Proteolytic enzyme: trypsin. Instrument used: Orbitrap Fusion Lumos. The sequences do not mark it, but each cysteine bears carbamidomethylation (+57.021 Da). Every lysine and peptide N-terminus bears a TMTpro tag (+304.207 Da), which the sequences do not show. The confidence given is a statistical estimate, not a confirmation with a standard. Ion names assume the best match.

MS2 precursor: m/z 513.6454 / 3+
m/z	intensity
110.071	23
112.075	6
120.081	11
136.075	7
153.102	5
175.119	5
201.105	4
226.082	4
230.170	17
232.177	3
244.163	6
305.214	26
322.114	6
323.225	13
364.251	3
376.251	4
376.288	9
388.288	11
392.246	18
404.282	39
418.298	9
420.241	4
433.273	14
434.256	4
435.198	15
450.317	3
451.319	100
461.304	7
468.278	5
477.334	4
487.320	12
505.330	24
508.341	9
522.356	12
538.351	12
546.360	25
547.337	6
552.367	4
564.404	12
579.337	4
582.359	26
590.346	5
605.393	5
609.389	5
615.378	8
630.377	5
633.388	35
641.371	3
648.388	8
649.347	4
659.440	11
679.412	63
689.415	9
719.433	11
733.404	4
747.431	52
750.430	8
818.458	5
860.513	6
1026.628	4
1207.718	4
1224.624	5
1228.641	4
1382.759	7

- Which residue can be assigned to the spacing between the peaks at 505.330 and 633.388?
  It works out to 128.058, which fits glutamine (Q) (residue mass 128.059).

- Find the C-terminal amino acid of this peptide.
  The residue is lysine (K).

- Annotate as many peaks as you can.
  y1+	451.319
y2+	582.359
y3+	679.412
b1+	404.282
b2+	505.330
b3+	633.388
b4+	747.431
b5+	860.513
b2-H2O+	487.320
b3-H2O+	615.378
a1+	376.288
a2+	477.334
a3+	605.393
a4+	719.433
cleaved tag	305.214

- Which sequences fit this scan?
  VTQNLPMK
Conf.: 99%

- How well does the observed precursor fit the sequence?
  The calculated m/z is 513.6455, so the error is -0.2 ppm.

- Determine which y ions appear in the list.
  y1, y2 and y3.

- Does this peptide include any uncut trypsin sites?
  It has none.

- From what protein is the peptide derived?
  Heterogeneous nuclear ribonucleoprotein U-like protein 2 (Hnrnpul2, Q00PI9), residues 296 to 303.